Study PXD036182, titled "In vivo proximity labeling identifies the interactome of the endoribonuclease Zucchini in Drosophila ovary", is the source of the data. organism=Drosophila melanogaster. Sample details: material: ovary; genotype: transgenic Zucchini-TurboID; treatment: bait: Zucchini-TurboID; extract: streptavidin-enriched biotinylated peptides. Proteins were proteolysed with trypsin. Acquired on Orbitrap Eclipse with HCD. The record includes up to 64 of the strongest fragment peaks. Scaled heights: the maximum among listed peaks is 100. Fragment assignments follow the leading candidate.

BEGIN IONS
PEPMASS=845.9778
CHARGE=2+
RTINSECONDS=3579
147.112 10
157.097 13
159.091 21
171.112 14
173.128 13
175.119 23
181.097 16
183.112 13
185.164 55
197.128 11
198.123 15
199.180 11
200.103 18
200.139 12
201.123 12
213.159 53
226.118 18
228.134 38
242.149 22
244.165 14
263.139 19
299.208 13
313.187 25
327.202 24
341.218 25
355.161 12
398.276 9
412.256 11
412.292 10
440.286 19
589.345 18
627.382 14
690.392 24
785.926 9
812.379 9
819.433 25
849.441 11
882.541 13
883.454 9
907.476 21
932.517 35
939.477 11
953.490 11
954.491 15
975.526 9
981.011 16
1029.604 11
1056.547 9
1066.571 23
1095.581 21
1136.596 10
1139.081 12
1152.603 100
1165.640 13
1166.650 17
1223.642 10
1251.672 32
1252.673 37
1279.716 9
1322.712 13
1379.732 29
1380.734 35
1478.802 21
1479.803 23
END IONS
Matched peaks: y(1) +R 175.119, y(5) 589.345, y(6) +T 690.392, y(7) +E 819.433, y(8) +I 932.517, y(9) +Y 1095.581, y(10) +G 1152.603, y(11) +V 1251.672, y(12) +A 1322.712, y(13) +G 1379.732, y(14) +V 1478.802, b(2) +IV 213.159, b(5) +VGA 440.286, a(2) 185.164, a(5) 412.292, int(VGA) 228.134, int(VVGA) 327.202, y(11) isotope 1252.673, y(13) isotope 1380.734, y(14) isotope 1479.803
Peptide: IVVGAVGYIETPFGLR (very high, 99%)
Mods: none
Molecular formula: C80H127N19O21
Calculated monoisotopic mass: 1689.9454 Da
Precursor mass error: -2.6 ppm
Observed mass: 1689.941 Da
Termini: one end was not made by the enzyme
Residues whose order the peaks leave open: I1-V2, P12-L15